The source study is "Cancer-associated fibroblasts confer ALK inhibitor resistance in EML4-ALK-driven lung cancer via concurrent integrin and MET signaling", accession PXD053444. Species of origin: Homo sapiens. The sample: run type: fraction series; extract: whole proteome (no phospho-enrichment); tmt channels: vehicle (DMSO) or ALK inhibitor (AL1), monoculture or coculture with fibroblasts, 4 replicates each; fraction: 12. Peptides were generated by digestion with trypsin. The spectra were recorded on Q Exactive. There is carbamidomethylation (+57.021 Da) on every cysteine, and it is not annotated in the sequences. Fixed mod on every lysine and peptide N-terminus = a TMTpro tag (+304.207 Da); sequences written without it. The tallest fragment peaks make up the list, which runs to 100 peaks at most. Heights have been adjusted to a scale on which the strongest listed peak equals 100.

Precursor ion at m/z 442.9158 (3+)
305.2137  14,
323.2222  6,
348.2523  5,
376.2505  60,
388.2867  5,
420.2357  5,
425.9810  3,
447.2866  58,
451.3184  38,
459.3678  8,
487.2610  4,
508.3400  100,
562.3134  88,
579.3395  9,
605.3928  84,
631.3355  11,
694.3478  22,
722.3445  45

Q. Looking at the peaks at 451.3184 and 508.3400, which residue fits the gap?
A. The gap equals 57.0216 and corresponds to glycine (G), which has a residue mass of 57.0215.

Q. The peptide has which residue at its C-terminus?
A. Lysine, i.e. K.

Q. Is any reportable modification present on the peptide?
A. Negative.

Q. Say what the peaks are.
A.
* 451.3184 = y1+
* 508.3400 = y2+
* 605.3928 = y3+
* 376.2505 = b1+
* 447.2866 = b2+
* 562.3134 = b3+
* 722.3445 = b4+
* 348.2523 = a1+
* 694.3478 = a4+
* 305.2137 = intact tag

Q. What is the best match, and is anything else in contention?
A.
1) AADCPGK (99%)

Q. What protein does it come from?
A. Protein transport protein Sec24D (SEC24D, O94855), residues 570 to 576.

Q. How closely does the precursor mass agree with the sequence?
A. The calculated value is m/z 442.9159, and the resulting error is -0.2 ppm.

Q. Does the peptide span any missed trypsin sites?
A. No, none.

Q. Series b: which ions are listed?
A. b1, b2, b3 and b4.